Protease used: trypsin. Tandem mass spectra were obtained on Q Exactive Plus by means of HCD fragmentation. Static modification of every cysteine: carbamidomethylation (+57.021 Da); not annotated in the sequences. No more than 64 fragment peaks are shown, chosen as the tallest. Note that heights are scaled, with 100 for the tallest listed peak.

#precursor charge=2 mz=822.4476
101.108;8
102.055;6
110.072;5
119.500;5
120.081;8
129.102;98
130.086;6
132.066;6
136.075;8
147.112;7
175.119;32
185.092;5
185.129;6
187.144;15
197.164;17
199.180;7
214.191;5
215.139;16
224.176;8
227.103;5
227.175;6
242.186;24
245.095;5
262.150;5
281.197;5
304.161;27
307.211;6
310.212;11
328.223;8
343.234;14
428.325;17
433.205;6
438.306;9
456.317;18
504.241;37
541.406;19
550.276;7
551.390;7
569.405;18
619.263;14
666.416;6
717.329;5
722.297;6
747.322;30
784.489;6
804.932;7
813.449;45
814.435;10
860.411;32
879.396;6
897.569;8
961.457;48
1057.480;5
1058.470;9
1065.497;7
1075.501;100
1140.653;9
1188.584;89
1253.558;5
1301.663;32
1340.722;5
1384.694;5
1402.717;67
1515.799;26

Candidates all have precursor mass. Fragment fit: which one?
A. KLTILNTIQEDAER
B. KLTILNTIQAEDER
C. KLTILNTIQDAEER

Option: C; peptide: KLTILNTIQDAEER. Per candidate, the matched b and y ions number 18 for A, 18 for B and 20 for C.

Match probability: 90%
Peak identities: y1 = 175.119 | y2 = 304.161 | y3 = 433.205 | y4 = 504.241 | y5 = 619.263 | y6 = 747.322 | y7 = 860.411 | y8 = 961.457 | y9 = 1075.501 | y10 = 1188.584 | y11 = 1301.663 | y12 = 1402.717 | y13 = 1515.799 | b2 = 242.186 | b3 = 343.234 | b4 = 456.317 | b5 = 569.405 | b7 = 784.489 | b8 = 897.569 | b10 = 1140.653 | y9-H2O = 1057.480 | y9-NH3 = 1058.470 | y12-H2O = 1384.694 | b2-H2O = 224.176 | b4-H2O = 438.306 | b5-H2O = 551.390 | b6-NH3 = 666.416 | a1 = 101.108 | a2 = 214.191 | a4 = 428.325 | a5 = 541.406 | precursor-H2O²⁺ = 813.449 | int LT-CO = 187.144 | int IL-CO = 199.180 | int LT = 215.139 | int IL = 227.175 | int LTI-H2O = 310.212 | int LTI = 328.223 | imm. E = 102.055